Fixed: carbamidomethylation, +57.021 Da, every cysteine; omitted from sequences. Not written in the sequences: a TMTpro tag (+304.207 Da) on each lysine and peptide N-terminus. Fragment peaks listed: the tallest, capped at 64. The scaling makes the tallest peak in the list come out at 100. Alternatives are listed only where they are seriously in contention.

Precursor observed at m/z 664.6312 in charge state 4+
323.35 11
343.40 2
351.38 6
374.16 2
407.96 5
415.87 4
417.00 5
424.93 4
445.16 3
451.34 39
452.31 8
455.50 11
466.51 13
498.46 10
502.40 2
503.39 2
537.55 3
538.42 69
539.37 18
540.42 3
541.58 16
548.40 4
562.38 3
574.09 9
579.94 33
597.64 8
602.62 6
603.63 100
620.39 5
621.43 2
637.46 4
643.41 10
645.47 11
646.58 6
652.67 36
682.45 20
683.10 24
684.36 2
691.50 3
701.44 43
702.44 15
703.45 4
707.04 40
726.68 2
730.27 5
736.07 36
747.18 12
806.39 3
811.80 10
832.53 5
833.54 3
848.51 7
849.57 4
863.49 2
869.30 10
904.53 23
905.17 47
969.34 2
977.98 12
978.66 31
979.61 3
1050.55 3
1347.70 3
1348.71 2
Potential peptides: {"VVVTEVKEEDAFYSK": 0.99}
Modifications: only the fixed ones; Calculated monoisotopic mass: 2654.4989 Da; Mass error: -1.2 ppm; Bonds covered: 11 of 14; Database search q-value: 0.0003; Precursor neutral mass: 2654.496 Da
What each peak is: 451.34 [y1] | 538.42 [y2] | 701.44 [y3] | 351.38 [y3++] | 848.51 [y4] | 424.93 [y4++] | 602.62 [b3] | 832.53 [b5] | 466.51 [b6++] | 682.45 [b7++] | 747.18 [b8++] | 811.80 [b9++] | 869.30 [b10++] | 904.53 [b11++] | 977.98 [b12++] | 684.36 [y3-NH3] | 452.31 [y1 isotope] | 539.37 [y2 isotope] | 702.44 [y3 isotope] | 833.54 [b5 isotope] | 849.57 [y4 isotope]

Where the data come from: The sample was prepared from Homo sapiens. The peptides come from proteins digested with trypsin. Measured on Orbitrap Eclipse (CID). The fragment scans are low resolution (about ±0.5 m/z).